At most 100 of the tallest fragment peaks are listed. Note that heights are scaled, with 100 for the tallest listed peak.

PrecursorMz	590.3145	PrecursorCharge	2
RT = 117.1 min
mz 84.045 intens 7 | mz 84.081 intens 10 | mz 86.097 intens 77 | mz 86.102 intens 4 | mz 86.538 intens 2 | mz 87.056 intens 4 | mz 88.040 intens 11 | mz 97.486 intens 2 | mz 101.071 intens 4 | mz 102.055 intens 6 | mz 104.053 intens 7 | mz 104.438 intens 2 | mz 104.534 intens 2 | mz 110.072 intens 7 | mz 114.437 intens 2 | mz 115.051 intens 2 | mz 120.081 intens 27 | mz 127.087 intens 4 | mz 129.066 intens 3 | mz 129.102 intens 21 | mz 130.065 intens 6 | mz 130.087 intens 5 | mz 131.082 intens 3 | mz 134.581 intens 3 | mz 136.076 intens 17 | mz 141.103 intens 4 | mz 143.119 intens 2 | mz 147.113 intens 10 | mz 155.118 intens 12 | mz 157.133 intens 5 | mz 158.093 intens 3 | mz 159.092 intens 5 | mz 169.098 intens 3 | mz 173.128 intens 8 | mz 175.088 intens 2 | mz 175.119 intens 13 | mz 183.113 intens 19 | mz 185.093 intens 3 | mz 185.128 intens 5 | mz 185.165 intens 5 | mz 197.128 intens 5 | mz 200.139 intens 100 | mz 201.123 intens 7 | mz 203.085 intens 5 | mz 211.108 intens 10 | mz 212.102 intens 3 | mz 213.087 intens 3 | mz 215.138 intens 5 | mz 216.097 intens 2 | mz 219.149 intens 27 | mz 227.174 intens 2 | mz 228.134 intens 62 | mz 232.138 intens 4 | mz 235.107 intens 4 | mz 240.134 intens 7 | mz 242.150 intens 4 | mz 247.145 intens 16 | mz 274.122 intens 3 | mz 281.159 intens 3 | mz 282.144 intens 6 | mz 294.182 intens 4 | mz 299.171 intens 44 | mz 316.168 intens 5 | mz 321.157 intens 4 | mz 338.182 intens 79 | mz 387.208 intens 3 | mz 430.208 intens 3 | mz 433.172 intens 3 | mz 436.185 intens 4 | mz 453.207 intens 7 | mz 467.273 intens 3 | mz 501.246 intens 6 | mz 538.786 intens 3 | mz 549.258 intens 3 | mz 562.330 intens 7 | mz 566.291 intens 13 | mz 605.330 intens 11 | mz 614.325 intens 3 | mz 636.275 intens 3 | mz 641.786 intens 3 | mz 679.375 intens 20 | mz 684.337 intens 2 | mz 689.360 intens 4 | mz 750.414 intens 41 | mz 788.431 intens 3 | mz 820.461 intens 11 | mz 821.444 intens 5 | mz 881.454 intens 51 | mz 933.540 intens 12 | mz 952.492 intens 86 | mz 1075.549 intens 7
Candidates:
* NLAMAIIDYR (99%)
PTMs: none | Error: +2.3 ppm | Intensity explained: 66% | Specificity: one end was not made by the enzyme | Residues whose order the peaks leave open: N1-L2
Peaks accounted for:
- y1, 175.119
- y2, 338.182
- y3, 453.207
- y4, 566.291
- y5, 679.375
- y6, 750.414
- y7, 881.454
- y8, 952.492
- b2, 228.134
- b3, 299.171
- b4, 430.208
- b5, 501.246
- b6, 614.325
- y1-NH3, 158.093
- y2-NH3, 321.157
- y3-NH3, 436.185
- b2-NH3, 211.108
- b3-H2O, 281.159
- b3-NH3, 282.144
- a1, 87.056
- a2, 200.139
- int. LA-CO, 157.133
- int. AM-CO, 175.088
- int. LA, 185.128
- int. AM, 203.085
- int. II, 227.174
- int. AMA, 274.122
- int. LAM, 316.168
- int. LAMA, 387.208
- Imm-L/I, 86.097
- Imm-D, 88.040
- Imm-M, 104.053
- Imm-Y, 136.076

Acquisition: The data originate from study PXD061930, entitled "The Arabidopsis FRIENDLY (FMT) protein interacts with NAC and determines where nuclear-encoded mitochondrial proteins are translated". The sample under study is from Arabidopsis thaliana. The study asks which proteins are near the Arabidopsis FRIENDLY (FMT) protein during translation, using TurboID proximity labelling. Seedlings expressing Turbo-FMT or the Turbo-YFP control were labelled with biotin, with or without prior cycloheximide to block translation. Biotinylated proteins were purified and identified by LC-MS/MS. Recorded for this sample: material: seedlings; time: 8 days growth, 6 h biotin labelling; medium: liquid medium; extract: streptavidin-purified biotinylated proteins, on-bead trypsin digest. The protease used was trypsin. Acquisition was done on Q Exactive Plus.